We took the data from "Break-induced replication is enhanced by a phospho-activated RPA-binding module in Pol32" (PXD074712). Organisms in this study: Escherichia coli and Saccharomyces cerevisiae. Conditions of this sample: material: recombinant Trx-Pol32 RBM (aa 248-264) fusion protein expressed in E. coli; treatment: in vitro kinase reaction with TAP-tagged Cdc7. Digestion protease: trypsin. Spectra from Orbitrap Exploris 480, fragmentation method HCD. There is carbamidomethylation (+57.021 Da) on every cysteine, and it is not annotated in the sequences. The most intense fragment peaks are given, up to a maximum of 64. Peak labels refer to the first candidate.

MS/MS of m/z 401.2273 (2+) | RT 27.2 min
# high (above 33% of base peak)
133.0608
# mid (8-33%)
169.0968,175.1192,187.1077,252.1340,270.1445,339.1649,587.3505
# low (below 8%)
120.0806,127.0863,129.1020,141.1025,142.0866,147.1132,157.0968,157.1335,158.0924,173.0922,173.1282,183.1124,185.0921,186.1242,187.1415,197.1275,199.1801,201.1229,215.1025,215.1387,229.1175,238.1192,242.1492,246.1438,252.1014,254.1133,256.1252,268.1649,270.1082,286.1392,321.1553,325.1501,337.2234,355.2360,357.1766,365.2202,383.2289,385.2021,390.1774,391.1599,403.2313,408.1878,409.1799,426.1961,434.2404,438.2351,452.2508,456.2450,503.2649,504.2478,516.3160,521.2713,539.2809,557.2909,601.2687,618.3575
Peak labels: 175.1192 (y1), 403.2313 (y3), 516.3160 (y4), 587.3505 (y5), 215.1025 (b2), 286.1392 (b3), 158.0924 (y1-NH3), 187.1077 (a2)
Peptide call: DVAIIDR
ID confidence: fairly confident
Modifications: none
Error: +1.0 ppm
Bond coverage: 4 of 6
Source protein: Isoaspartyl dipeptidase (iadA, P39377)
Position in protein: 151-157
Species: Escherichia coli
Neutral mass: 800.440 Da
Stretches of unproven order: D1-V2, I5-D6